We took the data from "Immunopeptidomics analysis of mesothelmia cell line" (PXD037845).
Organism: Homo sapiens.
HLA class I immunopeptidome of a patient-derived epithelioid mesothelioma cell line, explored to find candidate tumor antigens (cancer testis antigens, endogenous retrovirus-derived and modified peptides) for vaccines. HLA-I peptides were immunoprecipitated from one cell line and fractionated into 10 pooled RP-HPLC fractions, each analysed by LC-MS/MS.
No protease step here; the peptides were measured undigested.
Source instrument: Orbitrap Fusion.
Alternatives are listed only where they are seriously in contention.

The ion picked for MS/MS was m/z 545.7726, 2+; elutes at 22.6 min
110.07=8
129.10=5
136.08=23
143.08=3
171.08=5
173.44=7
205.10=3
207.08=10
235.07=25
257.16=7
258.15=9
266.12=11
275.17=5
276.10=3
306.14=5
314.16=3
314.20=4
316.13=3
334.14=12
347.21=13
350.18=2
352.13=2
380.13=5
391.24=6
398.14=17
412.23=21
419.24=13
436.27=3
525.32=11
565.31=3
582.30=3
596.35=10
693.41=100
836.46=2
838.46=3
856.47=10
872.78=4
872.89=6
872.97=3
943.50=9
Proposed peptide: M(ox)SYPALHQK (very high, 99%)
Modifications: oxidation on M1
Mass error: +2.7 ppm
Bonds covered: 7 of 8
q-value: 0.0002
Source protein: Protein KIBRA (WWC1, Q8IX03)
Neutral mass: 1089.531 Da
Residues whose order the peaks leave open: Q8-K9
Annotation: 110.07 -> imm H; 129.10 -> y1-H2O; 136.08 -> imm Y; 171.08 -> b2-CH4SO; 207.08 -> a2; 235.07 -> b2; 257.16 -> y2-H2O; 258.15 -> y2-NH3; 266.12 -> internal HQ; 275.17 -> y2; 334.14 -> b3-CH4SO; 347.21 -> y6++; 380.13 -> b3-H2O; 398.14 -> b3; 412.23 -> y3; 419.24 -> internal PALH; 525.32 -> y4; 596.35 -> y5; 693.41 -> y6; 856.47 -> y7; 943.50 -> y8